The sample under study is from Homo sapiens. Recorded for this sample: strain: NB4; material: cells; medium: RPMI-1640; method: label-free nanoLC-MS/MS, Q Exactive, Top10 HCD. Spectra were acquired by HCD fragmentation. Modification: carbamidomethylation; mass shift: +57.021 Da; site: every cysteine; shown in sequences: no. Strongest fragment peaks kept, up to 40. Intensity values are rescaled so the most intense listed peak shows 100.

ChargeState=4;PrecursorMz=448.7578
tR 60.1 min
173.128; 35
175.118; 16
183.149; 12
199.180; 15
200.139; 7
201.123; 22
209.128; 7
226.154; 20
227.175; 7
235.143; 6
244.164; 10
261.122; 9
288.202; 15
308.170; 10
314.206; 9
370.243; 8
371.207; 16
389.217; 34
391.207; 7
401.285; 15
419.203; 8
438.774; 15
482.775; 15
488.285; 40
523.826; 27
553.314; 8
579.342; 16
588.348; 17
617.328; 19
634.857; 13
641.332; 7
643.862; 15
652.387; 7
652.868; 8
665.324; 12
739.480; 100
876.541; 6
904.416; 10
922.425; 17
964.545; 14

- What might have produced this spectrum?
  KPYVEEGLHPQIIIR
How sure: 99%
Other possibilities: none found

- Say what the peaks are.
  y1+ = 175.118, internal II-CO = 199.180, b2-NH3+ = 209.128, b2+ = 226.154, internal II = 227.175, internal PY = 261.122, y2+ = 288.202, internal GLH = 308.170, y6++ = 370.243, b3-H2O+ = 371.207, b3+ = 389.217, y3+ = 401.285, y7++ = 438.774, b4+ = 488.285, y9++ = 523.826, y10-H2O++ = 579.342, y10++ = 588.348, b5+ = 617.328, y11-H2O++ = 643.862, y11++ = 652.868, y6+ = 739.480, y7+ = 876.541

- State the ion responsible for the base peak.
  The peak at m/z 739.480 is y6+: the last 6 residues (PQIIIR), charge 1+.

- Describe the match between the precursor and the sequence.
  m/z (calc) = 448.7584; error = -1.2 ppm.

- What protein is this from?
  T-complex protein 1 subunit eta (CCT7, Q99832), residues 109 to 123.